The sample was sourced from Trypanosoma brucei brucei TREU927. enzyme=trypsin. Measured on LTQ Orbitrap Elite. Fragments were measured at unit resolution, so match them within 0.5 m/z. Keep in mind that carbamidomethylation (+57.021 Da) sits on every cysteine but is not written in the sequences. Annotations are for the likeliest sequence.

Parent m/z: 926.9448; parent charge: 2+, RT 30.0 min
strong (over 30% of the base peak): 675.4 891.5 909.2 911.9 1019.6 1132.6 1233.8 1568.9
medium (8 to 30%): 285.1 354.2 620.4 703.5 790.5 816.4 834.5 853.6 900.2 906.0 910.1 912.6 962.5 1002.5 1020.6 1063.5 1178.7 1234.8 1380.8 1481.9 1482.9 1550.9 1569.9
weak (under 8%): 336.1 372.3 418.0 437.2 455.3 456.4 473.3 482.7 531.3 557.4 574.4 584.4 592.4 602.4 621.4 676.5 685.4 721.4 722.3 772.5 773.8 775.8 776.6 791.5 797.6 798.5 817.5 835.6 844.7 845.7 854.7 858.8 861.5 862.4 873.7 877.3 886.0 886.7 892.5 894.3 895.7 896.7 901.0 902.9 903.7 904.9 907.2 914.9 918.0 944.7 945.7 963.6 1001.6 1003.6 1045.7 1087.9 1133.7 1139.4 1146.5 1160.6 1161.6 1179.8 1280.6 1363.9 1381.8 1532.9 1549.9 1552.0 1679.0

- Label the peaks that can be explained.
  531.3 -> y4, 675.4 -> y6, 790.5 -> y7, 891.5 -> y8, 1019.6 -> y9, 1132.6 -> y10, 1233.8 -> y11, 1380.8 -> y12, 1481.9 -> y13, 1568.9 -> y14, 853.6 -> y15^2, 285.1 -> b2, 372.3 -> b3, 473.3 -> b4, 620.4 -> b5, 721.4 -> b6, 834.5 -> b7, 962.5 -> b8, 1178.7 -> b10, 1549.9 -> b14, 1679.0 -> b15, 772.5 -> y7-H2O, 1001.6 -> y9-H2O, 1002.5 -> y9-NH3, 354.2 -> b3-H2O, 455.3 -> b4-H2O, 602.4 -> b5-H2O, 703.5 -> b6-H2O, 816.4 -> b7-H2O, 944.7 -> b8-H2O, 1160.6 -> b10-H2O, 1532.9 -> b14-NH3, 592.4 -> a5, 918.0 -> p-H2O^2, 621.4 -> b5 isotope, 676.5 -> y6 isotope, 722.3 -> b6 isotope, 791.5 -> y7 isotope, 835.6 -> b7 isotope, 892.5 -> y8 isotope, 963.6 -> b8 isotope, 1003.6 -> y9-NH3 isotope, 1020.6 -> y9 isotope, 1133.7 -> y10 isotope, 1179.8 -> b10 isotope, 1234.8 -> y11 isotope, 1381.8 -> y12 isotope, 1482.9 -> y13 isotope, 1569.9 -> y14 isotope

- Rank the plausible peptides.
  FHSTFTIQTDGSLNER
Conf.: 99%
Other possibilities: none found

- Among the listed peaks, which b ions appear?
  b2, b3, b4, b5, b6, b7, b8, b10, b14 and b15.

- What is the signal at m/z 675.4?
  What appears at m/z 675.4 is y6, namely the last 6 residues (GSLNER), charge 1+.